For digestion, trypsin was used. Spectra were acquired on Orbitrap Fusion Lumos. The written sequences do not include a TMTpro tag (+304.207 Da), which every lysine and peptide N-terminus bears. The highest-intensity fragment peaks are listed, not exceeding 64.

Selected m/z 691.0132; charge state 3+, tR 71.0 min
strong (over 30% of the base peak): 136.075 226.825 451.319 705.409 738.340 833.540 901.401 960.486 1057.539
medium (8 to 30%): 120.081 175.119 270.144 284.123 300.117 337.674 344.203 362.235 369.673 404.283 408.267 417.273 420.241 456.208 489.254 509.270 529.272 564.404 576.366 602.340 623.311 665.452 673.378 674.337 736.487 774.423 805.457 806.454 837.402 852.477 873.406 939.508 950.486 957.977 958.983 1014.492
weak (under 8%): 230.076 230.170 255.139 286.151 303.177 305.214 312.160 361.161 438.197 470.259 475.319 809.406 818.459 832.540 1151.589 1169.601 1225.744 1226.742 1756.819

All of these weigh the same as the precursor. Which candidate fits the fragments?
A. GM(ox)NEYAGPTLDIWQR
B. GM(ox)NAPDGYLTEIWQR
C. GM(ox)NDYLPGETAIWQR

Choice C, GM(ox)NDYLPGETAIWQR.

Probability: 0.99
Ion assignments: 136.075 [imm. Y], 175.119 [y1], 230.076 [internal ND], 284.123 [internal PGE], 286.151 [y2-17], 303.177 [y2], 305.214 [whole tag], 362.235 [b1], 456.208 [internal PGETA], 489.254 [y3], 509.270 [b2], 529.272 [y9^2], 602.340 [y4], 623.311 [b3], 673.378 [y5], 674.337 [b4-64], 738.340 [b4], 774.423 [y6], 837.402 [b5-64], 873.406 [a5], 901.401 [b5], 950.486 [b6-64], 960.486 [y8], 1014.492 [b6], 1057.539 [y9]
Likely co-fragmented peptide: VATEFSETAPATLK (3+, m/z 691.73): 451.319 [y1], 475.319 [b2], 564.404 [y2], 576.366 [b3], 665.452 [y3], 705.409 [b4], 736.487 [y4], 833.540 [y5], 852.477 [b5], 939.508 [b6], 1169.601 [b8]